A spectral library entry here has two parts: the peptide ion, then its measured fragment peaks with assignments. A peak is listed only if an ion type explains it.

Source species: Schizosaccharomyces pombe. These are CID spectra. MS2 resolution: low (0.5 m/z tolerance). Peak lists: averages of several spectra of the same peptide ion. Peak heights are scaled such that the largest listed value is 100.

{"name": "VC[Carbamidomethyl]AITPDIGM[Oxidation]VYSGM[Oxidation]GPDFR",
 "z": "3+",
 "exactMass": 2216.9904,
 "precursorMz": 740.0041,
 "m_z": [322.20, 444.20, 523.50, 527.30, 534.30, 545.30, 587.30, 591.40, 646.30, 712.70, 722.40, 729.40, 731.40, 795.40, 796.50, 814.40, 828.50, 837.50, 870.50, 882.40, 888.00, 980.20, 1045.30, 1046.50, 1074.40, 1173.50],
 "rel_int": [17, 26, 17, 29, 21, 30, 22, 60, 14, 15, 27, 20, 23, 46, 16, 17, 15, 100, 20, 50, 57, 23, 62, 20, 20, 18],
 "assignment": ["y2", "b4", "y9²⁺", "b5-H2O", "y4", "b5", "b11²⁺", "y5", "y11²⁺", "b13²⁺", "y13-H2O²⁺", "a7", "y13²⁺", "y7", "y7+i", "b15²⁺", "y15-H2O²⁺", "y15²⁺", "b8", "y8", "y16²⁺", "y18²⁺", "y9", "y9+i", "b10", "b11"]}
P(correct): 0.99

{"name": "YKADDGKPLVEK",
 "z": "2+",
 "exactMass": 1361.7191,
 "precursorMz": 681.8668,
 "m_z": [258.20, 292.10, 478.40, 536.40, 567.30, 576.30, 585.30, 593.30, 594.40, 632.30, 672.80, 770.40, 771.50, 778.40, 885.60, 886.60, 1000.60, 1071.50, 1072.70, 1087.50, 1088.60, 1216.60],
 "rel_int": [9, 8, 14, 16, 7, 12, 28, 35, 7, 8, 100, 36, 14, 17, 27, 6, 18, 54, 24, 20, 7, 10],
 "assignment": ["y2-H2O", "b2", "b4", "y10²⁺", "y5-H2O", "b5-NH3", "y5", "b5", "b5+i", "b6-H2O", "precursor-H2O²⁺", "y7", "y7+i", "b7", "y8", "y8+i", "y9", "y10", "y10+i", "b10", "b10+i", "b11"]}
P(correct): 0.99

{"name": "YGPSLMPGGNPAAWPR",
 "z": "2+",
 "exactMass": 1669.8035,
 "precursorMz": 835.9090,
 "m_z": [272.30, 458.40, 490.30, 500.20, 518.10, 621.20, 631.10, 632.20, 649.20, 650.20, 697.40, 718.30, 726.10, 803.40, 811.50, 868.50, 925.50, 974.20, 1022.50, 1023.50, 1153.50, 1154.50, 1399.40, 1400.40],
 "rel_int": [3, 4, 3, 6, 5, 4, 27, 6, 26, 5, 5, 2, 10, 2, 2, 2, 3, 2, 100, 39, 29, 12, 7, 3],
 "assignment": ["y2", "y3", "a5", "b5-H2O", "b5", "a6", "b6-H2O", "b6-H2O+i", "b6", "b6+i", "y6", "a7", "y14²⁺", "b8", "y7", "y8", "y9", "b10", "y10", "y10+i", "y11", "y11+i", "b14", "b14+i"]}
P(correct): 0.99